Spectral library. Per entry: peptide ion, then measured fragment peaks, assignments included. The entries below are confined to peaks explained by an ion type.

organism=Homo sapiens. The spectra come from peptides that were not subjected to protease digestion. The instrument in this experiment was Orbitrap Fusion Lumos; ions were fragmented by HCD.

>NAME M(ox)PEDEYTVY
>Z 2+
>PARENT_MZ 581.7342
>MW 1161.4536
mz	rel. int.	assignment
136.076	936	imm. Y
182.081	1000	y1+
281.149	168	y2+
618.206	364	b5+
717.271	144	b6-CH4SO+
781.269	226	b6+
818.317	135	b7-CH4SO+
864.308	770	b7-H2O+
882.320	233	b7+
Reliability: 0.99

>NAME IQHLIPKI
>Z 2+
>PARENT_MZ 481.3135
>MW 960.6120
mz	rel. int.	assignment
110.071	164	imm. H
132.102	126	y1+
223.155	54	int(HL-CO)
225.123	134	b2-NH3+
226.155	1000	int(PK)
242.150	239	b2+
251.150	325	int(HL)
260.197	230	y2+
266.125	41	int(QH)
339.239	71	y3-H2O+
352.229	42	y6-NH3++
357.249	840	y3+
360.742	372	y6++
361.198	73	b3-H2O+
362.182	108	b3-NH3+
364.234	573	int(HLI)
379.209	582	b3+
407.255	43	b7-NH3++
415.765	160	b7++
416.260	131	y7-NH3++
424.771	158	y7++
464.297	137	a4+
470.334	204	y4+
474.282	79	b4-H2O+
475.264	97	b4-NH3+
492.293	741	b4+
577.382	90	a5+
583.419	80	y5+
605.377	614	b5+
720.477	411	y6+
831.514	66	y7-NH3+
848.536	111	y7+
Reliability: 0.99

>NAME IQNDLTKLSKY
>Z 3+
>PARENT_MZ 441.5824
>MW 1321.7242
mz	rel. int.	assignment
136.076	436	imm. Y
182.081	394	y1+
202.082	84	int(ND-CO)
216.134	331	int(SK)
225.123	115	b2-NH3+
230.077	189	int(ND)
230.150	165	int(TK)
242.150	174	b2+
310.176	326	y2+
329.218	115	int(KLS)
343.160	111	int(NDL)
358.136	83	int(QND)
379.198	112	y3-H2O+
397.208	275	y3+
426.763	119	y7++
454.191	105	b4-NH3+
457.314	134	int(KLSK)
471.219	104	b4+
484.277	111	y8++
510.292	270	y4+
532.786	101	y9-NH3++
541.298	224	y9++
596.322	608	y10-H2O++
596.817	1000	y10-NH3++
605.327	162	y10++
638.388	277	y5+
739.435	464	y6+
796.420	156	b7-NH3+
852.519	194	y7+
967.545	195	y8+
1081.589	80	y9+
Reliability: 0.99

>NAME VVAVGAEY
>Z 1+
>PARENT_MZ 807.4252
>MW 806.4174
mz	rel. int.	assignment
136.075	59	imm. Y
171.149	183	a2+
182.081	45	y1+
199.144	412	b2+
228.134	252	int(AVG)
258.108	196	int(GAE)
270.181	1000	b3+
293.112	255	y2-H2O+
299.171	301	int(AVGA)
311.122	52	y2+
327.202	260	int(VAVG)
341.255	123	a4+
357.177	192	int(VGAE)
369.250	62	b4+
398.273	46	a5+
421.169	44	y4-H2O+
426.271	45	b5+
439.182	49	y4+
469.312	47	a6+
497.307	59	b6+
520.245	36	y5-H2O+
538.252	74	y5+
591.278	36	y6-H2O+
Reliability: 0.99

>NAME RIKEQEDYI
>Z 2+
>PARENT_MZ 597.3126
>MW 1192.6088
mz	rel. int.	assignment
132.102	117	y1+
136.076	912	imm. Y
270.193	218	b2+
295.165	379	y2+
392.719	271	b6++
441.227	151	b7-H2O++
441.721	187	b7-NH3++
450.233	1000	b7++
522.759	130	b8-H2O++
523.253	144	b8-NH3++
527.329	131	b4+
531.765	592	b8++
588.306	111	p-H2O++
655.389	131	b5+
784.431	278	b6+
881.449	195	b7-H2O+
882.436	151	b7-NH3+
899.458	969	b7+
1062.519	258	b8+
Reliability: 0.99